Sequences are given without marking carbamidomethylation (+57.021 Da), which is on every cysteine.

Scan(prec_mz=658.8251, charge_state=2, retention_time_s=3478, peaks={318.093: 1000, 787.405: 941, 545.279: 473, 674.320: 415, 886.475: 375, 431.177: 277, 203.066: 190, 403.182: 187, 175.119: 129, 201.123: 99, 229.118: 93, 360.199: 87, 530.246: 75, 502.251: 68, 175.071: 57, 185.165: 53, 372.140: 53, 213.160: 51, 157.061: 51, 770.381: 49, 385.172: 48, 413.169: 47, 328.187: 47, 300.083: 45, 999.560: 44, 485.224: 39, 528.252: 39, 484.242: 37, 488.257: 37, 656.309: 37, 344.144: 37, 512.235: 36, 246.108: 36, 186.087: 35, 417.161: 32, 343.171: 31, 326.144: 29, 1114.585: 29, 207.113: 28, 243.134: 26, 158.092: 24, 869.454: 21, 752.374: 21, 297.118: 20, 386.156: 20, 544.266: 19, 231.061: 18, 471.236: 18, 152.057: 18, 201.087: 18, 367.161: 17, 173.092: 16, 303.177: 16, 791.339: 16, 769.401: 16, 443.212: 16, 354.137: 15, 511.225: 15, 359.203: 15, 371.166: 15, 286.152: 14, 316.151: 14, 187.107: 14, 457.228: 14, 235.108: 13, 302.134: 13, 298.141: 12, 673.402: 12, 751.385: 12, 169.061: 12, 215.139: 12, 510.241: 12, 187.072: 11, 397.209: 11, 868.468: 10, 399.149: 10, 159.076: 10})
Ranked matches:
1. SDDLVLEGQGQR (99%)
Mods: none | Chemical formula: C53H89N17O22 | Monoisotopic mass: 1315.6368 Da | Precursor mass error: -0.9 ppm | Bonds covered: 10 of 11 | Protein: Iron-sulfur cluster assembly family protein (SPO2506, Q5LQI4) | Neutral mass: 1315.636 Da
Interpreted peaks: 158.09 is y1-NH3+, 159.08 is internal-EG-CO, 169.06 is internal-EG-H2O, 175.07 is a2+, 175.12 is y1+, 185.17 is internal-LV-CO, 186.09 is internal-GQ, 187.07 is internal-EG, 201.12 is internal-DL-CO, 203.07 is b2+, 213.16 is internal-LV, 215.14 is internal-LE-CO, 229.12 is internal-DL, 231.06 is internal-DD, 243.13 is internal-LE, 286.15 is y2-NH3+, 300.08 is b3-H2O+, 303.18 is y2+, 318.09 is b3+, 328.19 is internal-DLV, 343.17 is y3-NH3+, 344.14 is internal-DDL, 360.20 is y3+, 371.17 is internal-GQGQ, 403.18 is a4+, 413.17 is b4-H2O+, 431.18 is b4+, 443.21 is internal-DDLV, 471.24 is y4-NH3+, 488.26 is y4+, 502.25 is a5+, 512.24 is b5-H2O+, 528.25 is y5-NH3+, 530.25 is b5+, 545.28 is y5+, 656.31 is y6-H2O+, 674.32 is y6+, 769.40 is y7-H2O+, 770.38 is y7-NH3+, 787.41 is y7+, 868.47 is y8-H2O+, 869.45 is y8-NH3+, 886.48 is y8+, 999.56 is y9+, 1114.59 is y10+

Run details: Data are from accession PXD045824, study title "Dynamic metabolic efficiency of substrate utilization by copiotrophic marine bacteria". The study's record names Alteromonas macleodii and Ruegeria pomeroyi DSS-3. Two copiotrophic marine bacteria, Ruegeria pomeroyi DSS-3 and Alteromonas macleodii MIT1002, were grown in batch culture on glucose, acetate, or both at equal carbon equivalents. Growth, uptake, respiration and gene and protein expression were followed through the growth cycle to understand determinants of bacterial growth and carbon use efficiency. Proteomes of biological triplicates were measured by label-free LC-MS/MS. Recorded for this sample: strain: DSS-3; material: cells; medium: glucose + acetate. The protease here was trypsin. Acquisition instrument: Orbitrap Fusion.